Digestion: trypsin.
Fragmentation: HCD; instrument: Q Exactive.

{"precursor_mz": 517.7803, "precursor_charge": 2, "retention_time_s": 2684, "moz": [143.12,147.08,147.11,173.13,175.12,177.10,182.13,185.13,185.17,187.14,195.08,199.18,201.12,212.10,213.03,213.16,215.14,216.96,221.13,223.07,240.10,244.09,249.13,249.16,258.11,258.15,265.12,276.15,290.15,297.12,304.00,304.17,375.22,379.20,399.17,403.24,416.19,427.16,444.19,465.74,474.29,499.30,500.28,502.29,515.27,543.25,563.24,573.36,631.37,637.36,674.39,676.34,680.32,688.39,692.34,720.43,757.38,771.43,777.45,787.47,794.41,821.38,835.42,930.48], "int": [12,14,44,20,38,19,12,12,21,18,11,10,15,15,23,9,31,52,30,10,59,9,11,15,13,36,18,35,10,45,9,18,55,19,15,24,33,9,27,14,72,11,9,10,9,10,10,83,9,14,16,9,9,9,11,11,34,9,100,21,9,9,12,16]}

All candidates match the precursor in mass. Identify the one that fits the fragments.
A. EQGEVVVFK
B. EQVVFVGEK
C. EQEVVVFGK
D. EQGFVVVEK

Answer: D

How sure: 0.99
Peak annotations: 147.11 is y1, 276.15 is y2, 375.22 is y3, 474.29 is y4, 573.36 is y5, 720.43 is y6, 777.45 is y7, 258.15 is y2-H2O, 240.10 is b2-H2O, 297.12 is b3-H2O, 444.19 is b4-H2O, 543.25 is b5-H2O, 304.17 is int(GFV), 403.24 is int(GFVV)